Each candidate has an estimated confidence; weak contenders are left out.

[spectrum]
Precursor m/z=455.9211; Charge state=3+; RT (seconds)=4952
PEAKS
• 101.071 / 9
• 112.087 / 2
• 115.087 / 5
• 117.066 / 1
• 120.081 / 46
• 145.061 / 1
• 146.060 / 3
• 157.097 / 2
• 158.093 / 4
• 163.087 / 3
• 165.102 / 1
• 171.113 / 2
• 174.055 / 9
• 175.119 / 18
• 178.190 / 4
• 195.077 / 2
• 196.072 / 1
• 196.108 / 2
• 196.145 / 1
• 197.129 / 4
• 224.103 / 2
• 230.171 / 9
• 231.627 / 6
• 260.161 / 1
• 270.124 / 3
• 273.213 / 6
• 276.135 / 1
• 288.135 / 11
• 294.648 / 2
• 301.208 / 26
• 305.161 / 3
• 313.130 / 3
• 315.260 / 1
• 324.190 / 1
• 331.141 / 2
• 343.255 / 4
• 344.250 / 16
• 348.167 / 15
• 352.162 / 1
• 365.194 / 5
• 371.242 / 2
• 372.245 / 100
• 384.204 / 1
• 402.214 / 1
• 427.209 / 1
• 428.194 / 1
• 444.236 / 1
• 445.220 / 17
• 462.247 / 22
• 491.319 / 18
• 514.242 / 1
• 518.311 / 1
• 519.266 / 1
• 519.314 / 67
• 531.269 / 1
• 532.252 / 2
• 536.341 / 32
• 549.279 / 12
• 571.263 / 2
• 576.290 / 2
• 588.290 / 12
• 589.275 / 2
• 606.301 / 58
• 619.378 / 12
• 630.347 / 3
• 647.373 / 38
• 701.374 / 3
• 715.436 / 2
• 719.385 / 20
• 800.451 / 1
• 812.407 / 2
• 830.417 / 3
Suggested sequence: [+229.1629]-AAFQLGSPW[+3.9949]R
Probability correct: 90%
Modified residues: a TMT 6/10/11-plex tag on the N-terminus and oxidation to kynurenine on W9; Formula: C60[13C]4H97N16[15N]O16; Calculated mass: 1364.7404 Da; Share of listed intensity explained: 84%; Bonds covered: 9 of 9; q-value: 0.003; Organism: Homo sapiens; Residues whose order the peaks leave open: none
Peak identities: Imm-Q (101.071), Imm-R-NH3 (112.087), internal GS-CO (117.066), Imm-F (120.081), internal GS (145.061), y1-NH3+ (158.093), internal LG (171.113), y1+ (175.119), whole tag (230.171), y3++ (231.627), a1+ (273.213), internal FQ (276.135), internal PW[+3.9949] (288.135), y5-H2O++ (294.648), b1+ (301.208), a2+ (344.250), y2-NH3+ (348.167), y2+ (365.194), b2+ (372.245), y3-H2O+ (444.236), y3-NH3+ (445.220), y3+ (462.247), a3+ (491.319), b3+ (519.314), y4-H2O+ (531.269), y4-NH3+ (532.252), y4+ (549.279), y5-H2O+ (588.290), y5-NH3+ (589.275), y5+ (606.301), a4+ (619.378), b4-NH3+ (630.347), b4+ (647.373), y6-H2O+ (701.374), y6+ (719.385), b6-NH3+ (800.451), y7-NH3+ (830.417)

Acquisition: Organism of origin: Homo sapiens. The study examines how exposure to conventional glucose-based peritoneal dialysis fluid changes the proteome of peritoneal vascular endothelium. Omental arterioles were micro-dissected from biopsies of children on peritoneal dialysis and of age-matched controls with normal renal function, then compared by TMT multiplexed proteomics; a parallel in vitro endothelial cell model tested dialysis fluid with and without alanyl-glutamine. Micro-dissected arteriolar rings lysed in urea/thiourea/CHAPS buffer, FASP tryptic digestion, TMT 10-plex labelling, pooled, high-pH reverse-phase offline fractionation, low-pH nano-LC-MS/MS with data-dependent top-15 HCD on Orbitrap. For digestion, trypsin was used. The instrument in this experiment was Q Exactive; ions were fragmented by HCD.